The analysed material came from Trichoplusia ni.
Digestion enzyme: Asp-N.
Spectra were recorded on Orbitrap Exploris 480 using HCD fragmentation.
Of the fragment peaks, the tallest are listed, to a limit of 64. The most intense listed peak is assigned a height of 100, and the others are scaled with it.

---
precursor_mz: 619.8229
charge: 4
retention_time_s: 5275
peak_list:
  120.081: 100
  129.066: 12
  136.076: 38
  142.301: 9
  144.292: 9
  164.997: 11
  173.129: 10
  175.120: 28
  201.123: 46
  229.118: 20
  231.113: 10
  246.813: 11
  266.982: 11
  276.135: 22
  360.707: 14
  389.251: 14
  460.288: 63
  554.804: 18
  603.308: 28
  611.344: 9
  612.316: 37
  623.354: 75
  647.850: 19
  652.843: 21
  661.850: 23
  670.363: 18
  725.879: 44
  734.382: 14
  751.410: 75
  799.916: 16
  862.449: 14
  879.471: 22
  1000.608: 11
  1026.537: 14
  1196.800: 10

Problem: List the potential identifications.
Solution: DINKFRNFSTVQFQQYATIR (secure, 99%)

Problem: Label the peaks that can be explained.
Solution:
120.081 → imm(F)
136.076 → imm(Y)
175.120 → y_1
201.123 → a_2
229.118 → b_2
276.135 → int(QF)
389.251 → y_3
460.288 → y_4
603.308 → b_10-H2O 2+
612.316 → b_10 2+
623.354 → y_5
652.843 → b_11-H2O 2+
661.850 → b_11 2+
725.879 → b_12 2+
734.382 → y_6-NH3
751.410 → y_6
862.449 → y_7-NH3
879.471 → y_7
1026.537 → y_8

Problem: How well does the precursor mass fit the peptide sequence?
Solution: By calculation the m/z is 619.8237, which means an error of -1.4 ppm.